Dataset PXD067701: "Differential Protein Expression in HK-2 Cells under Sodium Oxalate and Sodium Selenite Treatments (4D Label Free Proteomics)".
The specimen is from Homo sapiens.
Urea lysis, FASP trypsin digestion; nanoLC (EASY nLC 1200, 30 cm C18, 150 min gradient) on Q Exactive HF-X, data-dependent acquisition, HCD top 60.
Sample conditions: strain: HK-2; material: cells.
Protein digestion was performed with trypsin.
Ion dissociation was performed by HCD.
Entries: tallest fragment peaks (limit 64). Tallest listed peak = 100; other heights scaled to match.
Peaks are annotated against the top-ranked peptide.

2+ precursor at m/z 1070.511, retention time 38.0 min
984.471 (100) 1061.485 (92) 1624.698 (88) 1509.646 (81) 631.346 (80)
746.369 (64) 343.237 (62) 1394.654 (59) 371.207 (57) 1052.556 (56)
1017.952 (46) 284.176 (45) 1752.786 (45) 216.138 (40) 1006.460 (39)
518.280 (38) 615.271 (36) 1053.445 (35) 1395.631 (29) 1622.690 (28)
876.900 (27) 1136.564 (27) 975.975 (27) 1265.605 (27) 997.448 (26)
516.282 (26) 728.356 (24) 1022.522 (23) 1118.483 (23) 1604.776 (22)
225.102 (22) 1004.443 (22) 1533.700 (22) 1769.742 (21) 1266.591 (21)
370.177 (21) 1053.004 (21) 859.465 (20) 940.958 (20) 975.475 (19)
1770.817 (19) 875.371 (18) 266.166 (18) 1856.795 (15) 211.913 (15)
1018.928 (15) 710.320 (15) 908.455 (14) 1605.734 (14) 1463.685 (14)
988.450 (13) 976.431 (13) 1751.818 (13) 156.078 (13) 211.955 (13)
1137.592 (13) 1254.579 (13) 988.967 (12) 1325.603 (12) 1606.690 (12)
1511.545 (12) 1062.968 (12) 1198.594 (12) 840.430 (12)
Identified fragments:
284.176  y2 +HK
371.207  y3 +S
518.280  y4 +F
631.346  y5 +L
746.369  y6 +D
859.465  y7 +L
1022.522  y8 +Y
1136.564  y9 +N
1265.605  y10 +E
1394.654  y11 +E
1624.698  y13 +DD
1752.786  y14 +K
876.900  y14 2+
940.958  y15 2+ +K
984.471  y16 2+ +S
516.282  b5
875.371  b8 +DDE
1509.646  b13
1622.690  b14 +L
1856.795  b16 +FS
997.448  b17 2+ +H
1606.690  y13-H2O
975.475  y16-H2O 2+
975.975  y16-NH3 2+
370.177  b4-H2O
988.450  b17-H2O 2+
1061.485  precursor-H2O 2+
Rank 1: GDSKKDDEENYLDLFSHK, 0.99
Modifications: none
Elemental formula: C92H138N24O35
Monoisotopic mass: 2138.9756 Da
Matched intensity: 57%
Bond coverage: 15 of 17
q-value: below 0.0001
Organism: Homo sapiens
Stretches of unproven order: G1-D2